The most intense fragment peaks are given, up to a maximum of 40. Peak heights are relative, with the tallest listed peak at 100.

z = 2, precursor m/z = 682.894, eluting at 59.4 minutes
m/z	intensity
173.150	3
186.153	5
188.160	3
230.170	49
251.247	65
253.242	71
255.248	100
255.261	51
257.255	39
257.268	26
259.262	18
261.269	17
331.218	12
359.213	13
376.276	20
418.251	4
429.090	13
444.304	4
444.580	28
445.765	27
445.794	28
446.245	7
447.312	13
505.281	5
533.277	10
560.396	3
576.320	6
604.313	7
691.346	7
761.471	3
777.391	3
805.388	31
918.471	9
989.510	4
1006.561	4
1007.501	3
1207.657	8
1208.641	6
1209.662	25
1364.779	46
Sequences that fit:
- (tmt)-ESSASNIAK(tmt) (firm)
PTMs: a TMT 6/10/11-plex tag on the N-terminus and a TMT 6/10/11-plex tag on K9 | Elemental formula: C52[13C]8H103N13[15N]2O20 | Explained intensity: 32% | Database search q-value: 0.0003 | From protein: DnaJ homolog subfamily C member 11 (A0A3Q2CDM9) | Position in protein: 424-432 | Organism: Cyprinodon variegatus | Measured neutral mass: 1363.773 Da
Peak identities: intact tag 230.170, a1 331.218, b1 359.213, y1 376.276, a2 418.251, b2 446.245, y2 447.312, a3 505.281, b3 533.277, y3 560.396, a4 576.320, b4 604.313, b5 691.346, y5 761.471, a6 777.391, b6 805.388, b7 918.471, b8 989.510, precursor 1364.779

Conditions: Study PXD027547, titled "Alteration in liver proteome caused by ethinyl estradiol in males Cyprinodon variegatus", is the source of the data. The analysed material came from Cyprinodon variegatus. Proteins were subjected to digestion with trypsin. Acquisition was done on LTQ Orbitrap Elite.